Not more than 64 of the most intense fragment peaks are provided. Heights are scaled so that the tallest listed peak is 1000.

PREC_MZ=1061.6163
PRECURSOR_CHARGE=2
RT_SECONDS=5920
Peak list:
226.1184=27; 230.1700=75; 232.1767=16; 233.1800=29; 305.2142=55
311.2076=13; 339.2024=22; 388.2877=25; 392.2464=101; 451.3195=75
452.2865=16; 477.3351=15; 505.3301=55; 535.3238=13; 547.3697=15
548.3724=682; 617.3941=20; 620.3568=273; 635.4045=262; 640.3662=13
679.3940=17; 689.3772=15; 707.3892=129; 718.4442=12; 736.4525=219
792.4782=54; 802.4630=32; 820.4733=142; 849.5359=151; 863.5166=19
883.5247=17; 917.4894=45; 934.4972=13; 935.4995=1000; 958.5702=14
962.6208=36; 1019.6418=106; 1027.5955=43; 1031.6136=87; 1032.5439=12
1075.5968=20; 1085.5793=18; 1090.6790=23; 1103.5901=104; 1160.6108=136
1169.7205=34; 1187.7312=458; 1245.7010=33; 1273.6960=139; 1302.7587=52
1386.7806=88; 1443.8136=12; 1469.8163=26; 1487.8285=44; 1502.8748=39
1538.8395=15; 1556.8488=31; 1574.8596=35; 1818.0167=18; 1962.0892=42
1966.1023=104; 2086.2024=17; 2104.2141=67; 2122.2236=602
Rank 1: [TMTpro]-SLDSLDPAGLLTSPK[TMTpro]
ID confidence: almost certain
Modifications: a TMTpro tag on the N-terminus and a TMTpro tag on K15
Chemical formula: C82[13C]14H162N18[15N]4O30
Mass error: +0.1 ppm
Intensity explained: 89%
Bond coverage: 14 of 14
From protein: Disks large-associated protein 1 (Dlgap1, P97836)
Residues: 425-439
Measured neutral mass: 2121.218 Da
Annotated peaks: y_1 +K[TMTpro] = 451.3195, y_2 +P = 548.3724, y_3 +S = 635.4045, y_4 +T = 736.4525, y_5 +L = 849.5359, y_6 +L = 962.6208, y_7 +G = 1019.6418, y_8 +A = 1090.6790, y_9 +P = 1187.7312, y_10 +D = 1302.7587, y_12 +SL = 1502.8748, b_1 +[TMTpro]-S = 392.2464, b_2 +L = 505.3301, b_3 +D = 620.3568, b_4 +S = 707.3892, b_5 +L = 820.4733, b_6 +D = 935.4995, b_7 +P = 1032.5439, b_8 +A = 1103.5901, b_9 +G = 1160.6108, b_10 +L = 1273.6960, b_11 +L = 1386.7806, b_12 +T = 1487.8285, b_13 +S = 1574.8596, y_3-H2O = 617.3941, y_4-H2O = 718.4442, y_9-H2O = 1169.7205, b_4-H2O = 689.3772, b_5-H2O = 802.4630, b_6-H2O = 917.4894, b_8-H2O = 1085.5793, b_12-H2O = 1469.8163, b_13-H2O = 1556.8488, a_2 = 477.3351, a_4 = 679.3940, a_5 = 792.4782, a_8 = 1075.5968, a_10 = 1245.7010, parent = 2122.2236, PAG internal = 226.1184, PAGL internal = 339.2024, PAGLL internal = 452.2865, intact tag = 305.2142

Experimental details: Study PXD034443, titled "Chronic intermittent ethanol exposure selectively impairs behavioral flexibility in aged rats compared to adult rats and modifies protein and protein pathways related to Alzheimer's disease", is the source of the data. Derived from Rattus norvegicus. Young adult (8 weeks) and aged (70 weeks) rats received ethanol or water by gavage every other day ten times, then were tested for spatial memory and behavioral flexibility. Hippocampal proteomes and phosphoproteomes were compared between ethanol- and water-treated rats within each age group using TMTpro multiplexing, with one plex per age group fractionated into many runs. Digestion protease: trypsin. Measured on Q Exactive HF.